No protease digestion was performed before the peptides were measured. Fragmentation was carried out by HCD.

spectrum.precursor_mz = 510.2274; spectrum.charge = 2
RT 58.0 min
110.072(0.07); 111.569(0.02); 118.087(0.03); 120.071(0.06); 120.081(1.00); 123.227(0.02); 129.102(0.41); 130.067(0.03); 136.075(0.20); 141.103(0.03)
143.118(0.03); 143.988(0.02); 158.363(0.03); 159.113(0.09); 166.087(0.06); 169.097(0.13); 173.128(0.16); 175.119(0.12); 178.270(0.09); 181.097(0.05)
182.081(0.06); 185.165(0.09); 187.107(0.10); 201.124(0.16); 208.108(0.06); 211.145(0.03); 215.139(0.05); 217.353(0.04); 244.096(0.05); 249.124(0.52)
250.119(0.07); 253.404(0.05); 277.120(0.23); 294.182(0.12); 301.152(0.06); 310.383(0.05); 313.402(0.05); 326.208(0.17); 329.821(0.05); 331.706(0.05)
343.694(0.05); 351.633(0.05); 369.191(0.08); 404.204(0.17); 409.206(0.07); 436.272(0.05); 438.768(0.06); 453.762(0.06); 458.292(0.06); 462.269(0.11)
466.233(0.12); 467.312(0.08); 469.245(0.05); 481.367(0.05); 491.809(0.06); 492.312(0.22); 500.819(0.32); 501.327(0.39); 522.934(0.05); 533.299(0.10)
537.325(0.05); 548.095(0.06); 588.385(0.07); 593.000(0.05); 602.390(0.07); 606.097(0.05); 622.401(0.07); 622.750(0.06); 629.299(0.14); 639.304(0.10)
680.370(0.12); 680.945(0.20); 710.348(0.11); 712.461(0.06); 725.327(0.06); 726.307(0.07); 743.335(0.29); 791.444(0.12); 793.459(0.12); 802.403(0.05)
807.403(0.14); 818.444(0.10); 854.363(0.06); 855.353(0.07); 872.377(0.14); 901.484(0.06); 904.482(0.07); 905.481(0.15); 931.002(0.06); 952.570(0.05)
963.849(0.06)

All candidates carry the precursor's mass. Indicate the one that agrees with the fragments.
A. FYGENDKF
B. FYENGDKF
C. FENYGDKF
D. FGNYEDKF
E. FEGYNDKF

The answer is C.

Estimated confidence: 99%
Fragment annotation: y(1) at 166.087, y(2) at 294.182, y(3) at 409.206, y(4) at 466.233, y(5) at 629.299, y(6) at 743.335, y(7) at 872.377, b(2) at 277.120, b(7) at 854.363, y(6)-H2O at 725.327, y(6)-NH3 at 726.307, y(7)-NH3 at 855.353, a(2) at 249.124, internal GDK at 301.152, immonium F at 120.081, immonium Y at 136.075